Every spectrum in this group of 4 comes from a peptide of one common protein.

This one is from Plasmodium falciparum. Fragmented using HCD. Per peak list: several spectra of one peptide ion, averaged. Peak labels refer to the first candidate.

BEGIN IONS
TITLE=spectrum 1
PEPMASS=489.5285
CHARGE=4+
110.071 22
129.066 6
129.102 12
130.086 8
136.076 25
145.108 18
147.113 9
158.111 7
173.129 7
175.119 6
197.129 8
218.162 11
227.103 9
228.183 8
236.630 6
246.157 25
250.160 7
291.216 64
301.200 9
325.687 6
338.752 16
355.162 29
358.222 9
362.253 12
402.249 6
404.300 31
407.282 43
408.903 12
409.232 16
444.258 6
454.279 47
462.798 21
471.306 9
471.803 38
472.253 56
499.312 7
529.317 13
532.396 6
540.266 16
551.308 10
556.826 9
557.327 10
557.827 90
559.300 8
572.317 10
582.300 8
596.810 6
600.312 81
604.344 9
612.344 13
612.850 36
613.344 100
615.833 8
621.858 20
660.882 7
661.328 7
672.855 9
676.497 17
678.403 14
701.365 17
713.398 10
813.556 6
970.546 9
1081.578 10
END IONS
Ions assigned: 291.216: y1 +K[iTRAQ4plex]; 404.300: y2 +L; 676.497: y3 +K[iTRAQ4plex]; 338.752: y3^2; 813.556: y4 +H; 407.282: y4^2; 471.803: y5^2 +E; 529.317: y6^2 +D; 557.827: y7^2 +G; 621.858: y8^2 +Q; 678.403: y9^2 +I; 246.157: b1 +[iTRAQ4plex]-T; 472.253: b3 +PE; 600.312: b4 +Q; 713.398: b5 +I; 462.798: y5-18^2; 612.850: y8-18^2; 613.344: y8-17^2; 582.300: b4-18; 218.162: a1; 444.258: a3; 572.317: a4; 227.103: int(PE); 355.162: int(PEQ); 110.071: immonium H; 145.108: tag ion
Possible sequences:
1) [iTRAQ4plex]-TPEQIQGDEHK[iTRAQ4plex]LK[iTRAQ4plex]: near certain

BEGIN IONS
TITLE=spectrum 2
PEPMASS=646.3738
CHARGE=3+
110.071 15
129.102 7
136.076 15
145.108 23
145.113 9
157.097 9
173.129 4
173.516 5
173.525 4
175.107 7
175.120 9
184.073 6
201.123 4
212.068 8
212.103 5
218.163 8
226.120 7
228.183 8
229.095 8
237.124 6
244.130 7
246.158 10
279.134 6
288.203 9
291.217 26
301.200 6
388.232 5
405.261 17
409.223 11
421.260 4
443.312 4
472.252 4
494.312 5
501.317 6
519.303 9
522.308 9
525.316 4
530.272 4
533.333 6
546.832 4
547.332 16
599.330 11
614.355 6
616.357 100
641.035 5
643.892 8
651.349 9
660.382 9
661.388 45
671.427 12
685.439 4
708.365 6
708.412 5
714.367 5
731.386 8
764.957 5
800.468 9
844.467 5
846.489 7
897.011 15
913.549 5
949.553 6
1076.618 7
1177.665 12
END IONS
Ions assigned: 291.217: y1 +K[iTRAQ4plex]; 405.261: y2 +N; 519.303: y3 +N; 616.357: y4 +P; 731.386: y5 +D; 844.467: y6 +I; 643.892: y9^2 +GLK[iTRAQ4plex]; 708.412: y10^2 +E; 764.957: y11^2 +L; 846.489: y12^2 +Y; 246.158: b1 +[iTRAQ4plex]-T; 409.223: b2 +Y; 522.308: b3 +L; 651.349: b4 +E; 547.332: b7^2 +GLK[iTRAQ4plex]; 661.388: b9^2 +ID; 388.232: y2-17; 599.330: y4-17; 218.163: a1; 494.312: a3; 212.103: int(PN); 229.095: int(NN); 443.312: int(GLK[iTRAQ4plex]); 501.317: int(K[iTRAQ4plex]ID); 136.076: immonium Y; 145.108: tag ion
Possible sequences:
1) [iTRAQ4plex]-TYLEGLK[iTRAQ4plex]IDPNNK[iTRAQ4plex]: near certain

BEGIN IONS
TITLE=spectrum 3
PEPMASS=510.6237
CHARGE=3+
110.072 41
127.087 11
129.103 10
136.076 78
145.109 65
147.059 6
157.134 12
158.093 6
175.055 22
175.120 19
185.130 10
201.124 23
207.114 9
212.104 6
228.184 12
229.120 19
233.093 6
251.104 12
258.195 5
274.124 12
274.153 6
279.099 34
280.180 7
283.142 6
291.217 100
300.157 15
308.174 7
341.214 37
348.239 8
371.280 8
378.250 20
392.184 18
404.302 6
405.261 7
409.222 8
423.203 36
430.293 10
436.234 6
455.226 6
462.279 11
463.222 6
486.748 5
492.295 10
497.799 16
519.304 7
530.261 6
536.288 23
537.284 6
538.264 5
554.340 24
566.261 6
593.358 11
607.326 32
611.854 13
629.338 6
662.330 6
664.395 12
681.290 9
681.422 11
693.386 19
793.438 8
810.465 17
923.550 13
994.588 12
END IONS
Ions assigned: 291.217: y1 +K[iTRAQ4plex]; 681.422: y4 +AYR; 341.214: y4^2; 810.465: y5 +E; 923.550: y6 +I; 462.279: y6^2; 994.588: y7 +A; 497.799: y7^2; 554.340: y8^2 +L; 611.854: y9^2 +D; 308.174: b1 +[iTRAQ4plex]-Y; 423.203: b2 +D; 536.288: b3 +L; 607.326: b4 +A; 430.293: y2-17; 593.358: y3-17; 664.395: y4-17; 793.438: y5-17; 280.180: a1; 157.134: int(LA-28); 185.130: int(LA); 201.124: int(DL-28); 229.120: int(DL); 300.157: int(DLA); 136.076: immonium Y; 145.109: tag ion; 537.284: b3 M+1
Possible sequences:
1) [iTRAQ4plex]-YDLAIEAYRK[iTRAQ4plex]: near certain

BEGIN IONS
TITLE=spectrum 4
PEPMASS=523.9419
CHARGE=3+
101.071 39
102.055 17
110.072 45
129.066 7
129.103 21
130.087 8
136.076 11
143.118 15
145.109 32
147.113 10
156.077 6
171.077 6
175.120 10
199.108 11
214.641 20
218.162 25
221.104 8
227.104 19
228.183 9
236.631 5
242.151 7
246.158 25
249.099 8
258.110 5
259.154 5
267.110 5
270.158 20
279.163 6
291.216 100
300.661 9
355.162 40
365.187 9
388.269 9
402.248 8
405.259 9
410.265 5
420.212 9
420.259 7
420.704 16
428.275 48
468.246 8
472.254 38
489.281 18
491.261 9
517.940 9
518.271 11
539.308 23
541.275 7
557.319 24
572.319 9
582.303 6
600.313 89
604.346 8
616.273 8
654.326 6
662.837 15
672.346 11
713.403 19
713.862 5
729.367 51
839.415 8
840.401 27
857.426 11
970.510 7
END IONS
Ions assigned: 291.216: y1 +K[iTRAQ4plex]; 428.275: y2 +H; 214.641: y2^2; 557.319: y3 +E; 279.163: y3^2; 672.346: y4 +D; 729.367: y5 +G; 365.187: y5^2; 857.426: y6 +Q; 970.510: y7 +I; 662.837: y10^2 +PEQ; 246.158: b1 +[iTRAQ4plex]-T; 472.254: b3 +PE; 600.313: b4 +Q; 713.403: b5 +I; 410.265: y2-18; 539.308: y3-18; 270.158: y3-18^2; 654.326: y4-18; 839.415: y6-18; 840.401: y6-17; 420.212: y6-18^2; 420.704: y6-17^2; 541.275: y8-17^2; 582.303: b4-18; 218.162: a1; 572.319: a4; 517.940: precursor-18^3; 518.271: precursor-17^3; 199.108: int(PE-28); 227.104: int(PE); 242.151: int(QI); 249.099: int(EH-18); 258.110: int(EQ); 267.110: int(EH); 355.162: int(PEQ); 468.246: int(PEQI); 101.071: immonium Q; 102.055: immonium E; 110.072: immonium H; 145.109: tag ion
Possible sequences:
1) [iTRAQ4plex]-TPEQIQGDEHK[iTRAQ4plex]: near certain

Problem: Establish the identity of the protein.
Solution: Hsp70-Hsp90 organising protein (HOP, Q8ILC1).

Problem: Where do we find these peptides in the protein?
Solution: TYLEGLKIDPNNK (97-109), TPEQIQGDEHK (237-247), TPEQIQGDEHKLK (237-249), YDLAIEAYRK (334-343).

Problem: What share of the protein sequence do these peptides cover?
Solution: Out of 564 residues, 36; that is 6%.